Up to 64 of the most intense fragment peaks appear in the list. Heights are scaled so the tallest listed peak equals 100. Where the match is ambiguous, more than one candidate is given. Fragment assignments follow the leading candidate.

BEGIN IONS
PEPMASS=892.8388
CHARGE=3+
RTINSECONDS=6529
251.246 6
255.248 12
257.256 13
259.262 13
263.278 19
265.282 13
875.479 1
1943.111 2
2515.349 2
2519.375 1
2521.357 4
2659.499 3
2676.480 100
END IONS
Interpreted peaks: 875.479: b10(2+), 2676.480: parent
Peptide call: (tmtpro)-ESDVPLK(tmtpro)NEEFEVTK(tmtpro) - 60%

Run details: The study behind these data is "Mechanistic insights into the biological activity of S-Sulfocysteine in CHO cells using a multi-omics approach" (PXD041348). Species of origin: Cricetulus griseus. Recorded for this sample: run type: fraction series; strain: CHO-K1 GS; material: cells; extract: tryptic peptides, high pH reversed-phase fraction; fraction: fraction 2. Proteins were digested with trypsin. MS instrument: timsTOF Pro.